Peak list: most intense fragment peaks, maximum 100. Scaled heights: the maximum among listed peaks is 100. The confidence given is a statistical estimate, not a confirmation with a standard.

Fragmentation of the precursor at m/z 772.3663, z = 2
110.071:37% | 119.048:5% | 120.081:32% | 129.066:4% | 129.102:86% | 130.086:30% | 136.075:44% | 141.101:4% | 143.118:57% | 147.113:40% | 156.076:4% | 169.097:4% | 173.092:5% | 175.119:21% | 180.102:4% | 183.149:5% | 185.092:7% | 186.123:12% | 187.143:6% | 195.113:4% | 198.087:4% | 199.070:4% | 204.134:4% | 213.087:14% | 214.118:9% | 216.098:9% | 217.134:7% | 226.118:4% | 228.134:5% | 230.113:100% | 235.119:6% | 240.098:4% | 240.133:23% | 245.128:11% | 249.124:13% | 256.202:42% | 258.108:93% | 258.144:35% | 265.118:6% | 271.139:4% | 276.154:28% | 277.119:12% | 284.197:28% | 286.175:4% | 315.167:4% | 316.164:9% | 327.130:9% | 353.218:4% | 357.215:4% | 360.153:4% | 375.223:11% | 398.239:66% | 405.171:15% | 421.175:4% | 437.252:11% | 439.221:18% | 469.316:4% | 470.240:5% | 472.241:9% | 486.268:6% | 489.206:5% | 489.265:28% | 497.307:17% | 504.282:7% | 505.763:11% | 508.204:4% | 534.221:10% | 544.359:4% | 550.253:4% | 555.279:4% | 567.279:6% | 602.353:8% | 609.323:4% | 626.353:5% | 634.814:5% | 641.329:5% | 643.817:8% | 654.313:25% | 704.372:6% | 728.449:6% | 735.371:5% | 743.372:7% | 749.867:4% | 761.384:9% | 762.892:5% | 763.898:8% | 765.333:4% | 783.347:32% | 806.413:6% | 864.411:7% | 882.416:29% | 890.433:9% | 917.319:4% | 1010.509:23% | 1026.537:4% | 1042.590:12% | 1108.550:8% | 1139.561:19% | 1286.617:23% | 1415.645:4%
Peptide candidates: {"(cam)-AEFEKVESQYEK": 0.90}
Molecular formula: C68H102N16O25
Intensity explained: 56%
Bonds covered: 11 of 11
Protein match: Uncharacterized protein YahO (yahO, P75694)
Residues: 28-39
Protein's organism: Escherichia coli
Fragment matches:
imm(F): 120.081
b1: 129.066
y1-H2O: 129.102
y1-NH3: 130.086
imm(Y): 136.075
y1: 147.113
int(SQ-H2O): 198.087
int(SQ): 216.098
a2: 230.113
b2-H2O: 240.098
int(EF-CO): 249.124
b2: 258.108
y2-H2O: 258.144
y2: 276.154
int(EF): 277.119
int(EKV): 357.215
b3: 405.171
y3: 439.221
int(FEKV): 504.282
y8(2+): 505.763
int(ESQY): 508.204
b4: 534.221
y4-NH3: 550.253
y4: 567.279
y10-H2O(2+): 634.814
y10(2+): 643.817
y5: 654.313
b6-H2O: 743.372
b6: 761.384
y6-H2O: 765.333
y6: 783.347
y7-H2O: 864.411
y7: 882.416
b7: 890.433
y8: 1010.509
y9: 1139.561
y10: 1286.617
y11: 1415.645

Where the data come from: The sample material stems from Escherichia coli. Protein digestion was performed with trypsin. Measured on Q Exactive (HCD).